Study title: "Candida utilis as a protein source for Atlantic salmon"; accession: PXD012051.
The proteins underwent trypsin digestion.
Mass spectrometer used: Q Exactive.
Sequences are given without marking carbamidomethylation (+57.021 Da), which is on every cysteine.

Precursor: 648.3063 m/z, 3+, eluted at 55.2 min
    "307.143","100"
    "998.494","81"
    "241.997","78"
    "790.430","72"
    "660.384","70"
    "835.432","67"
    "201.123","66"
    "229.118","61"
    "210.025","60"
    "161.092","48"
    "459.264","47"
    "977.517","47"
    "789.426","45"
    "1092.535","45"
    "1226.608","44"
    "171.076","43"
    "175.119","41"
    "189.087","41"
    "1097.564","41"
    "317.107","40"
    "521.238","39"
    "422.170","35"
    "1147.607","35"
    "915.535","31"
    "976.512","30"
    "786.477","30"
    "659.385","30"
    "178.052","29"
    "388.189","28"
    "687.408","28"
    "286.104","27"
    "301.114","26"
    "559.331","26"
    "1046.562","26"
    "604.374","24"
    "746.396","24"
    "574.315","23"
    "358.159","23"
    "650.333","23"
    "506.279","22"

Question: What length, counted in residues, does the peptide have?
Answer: Residues: 17.

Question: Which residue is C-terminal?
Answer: Lysine (K)

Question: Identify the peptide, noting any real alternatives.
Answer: STDNAEVEVYSVKVDCK
Chance of being right: 0.99

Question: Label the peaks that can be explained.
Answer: 161.09: a2, 171.08: b2-H2O, 189.09: b2, 286.10: b3-H2O, 301.11: internal DNA, 307.14: y2, 358.16: internal EVE, 422.17: y3, 521.24: y4, 835.43: y7, 998.49: y8, 1097.56: y9, 1226.61: y10

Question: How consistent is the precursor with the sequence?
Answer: Using the theoretical m/z of 648.3069, one obtains an error of -1.0 ppm.